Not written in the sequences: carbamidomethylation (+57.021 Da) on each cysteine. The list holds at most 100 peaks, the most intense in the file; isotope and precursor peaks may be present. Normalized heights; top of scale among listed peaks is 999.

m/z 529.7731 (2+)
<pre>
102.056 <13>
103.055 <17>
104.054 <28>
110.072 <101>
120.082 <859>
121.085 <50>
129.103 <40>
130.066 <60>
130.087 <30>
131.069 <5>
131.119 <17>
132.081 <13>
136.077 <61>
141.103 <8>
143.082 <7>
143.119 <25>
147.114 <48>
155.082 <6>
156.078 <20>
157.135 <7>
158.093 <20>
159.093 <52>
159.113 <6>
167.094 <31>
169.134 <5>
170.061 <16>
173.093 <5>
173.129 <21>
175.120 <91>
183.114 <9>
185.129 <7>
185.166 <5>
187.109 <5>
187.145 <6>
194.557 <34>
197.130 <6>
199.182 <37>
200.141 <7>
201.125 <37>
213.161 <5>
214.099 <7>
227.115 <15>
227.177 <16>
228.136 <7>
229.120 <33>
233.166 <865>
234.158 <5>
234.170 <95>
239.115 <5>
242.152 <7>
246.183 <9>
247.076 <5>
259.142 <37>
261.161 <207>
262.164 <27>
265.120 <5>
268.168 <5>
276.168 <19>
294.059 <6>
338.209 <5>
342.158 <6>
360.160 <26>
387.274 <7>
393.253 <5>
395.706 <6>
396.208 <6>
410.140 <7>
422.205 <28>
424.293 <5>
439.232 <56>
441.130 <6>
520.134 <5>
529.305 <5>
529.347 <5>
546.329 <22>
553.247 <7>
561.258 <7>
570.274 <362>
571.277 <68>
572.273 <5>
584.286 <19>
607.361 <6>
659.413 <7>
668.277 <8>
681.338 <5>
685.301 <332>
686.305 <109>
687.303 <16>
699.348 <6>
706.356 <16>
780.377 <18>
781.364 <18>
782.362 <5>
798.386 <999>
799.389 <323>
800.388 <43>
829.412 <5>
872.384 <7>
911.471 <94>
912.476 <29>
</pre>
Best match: FILDMYTR - near certain
Modified residues: none
Precursor error: +4.7 ppm
Cleavages seen: 7 of 7
From protein: Guanine nucleotide-binding protein subunit alpha-15 (GNA15, P30679)
Position in protein: 311-318
Organism: Homo sapiens
Explained peaks:
* 175.120 = y1
* 276.168 = y2
* 439.232 = y3
* 570.274 = y4
* 685.301 = y5
* 798.386 = y6
* 911.471 = y7
* 261.161 = b2
* 158.093 = y1-NH3
* 259.142 = y2-NH3
* 422.205 = y3-NH3
* 553.247 = y4-NH3
* 668.277 = y5-NH3
* 780.377 = y6-H2O
* 781.364 = y6-NH3
* 233.166 = a2
* 199.182 = internal IL-CO
* 201.125 = internal LD-CO
* 227.177 = internal IL
* 229.120 = internal LD
* 247.076 = internal DM
* 265.120 = internal YT
* 360.160 = internal LDM
* 410.140 = internal DMY
* 104.054 = immonium M
* 120.082 = immonium F
* 136.077 = immonium Y
* 121.085 = immonium F 13C
* 234.170 = a2 13C
* 262.164 = b2 13C
* 571.277 = y4 13C
* 686.305 = y5 13C
* 687.303 = y5 13C2
* 782.362 = y6-NH3 13C
* 799.389 = y6 13C
* 800.388 = y6 13C2
* 912.476 = y7 13C

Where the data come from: Sample origin: Homo sapiens. The sample: material: saliva; clinical group: healthy; fraction: 1. Digestion: trypsin. Ions fragmented via HCD.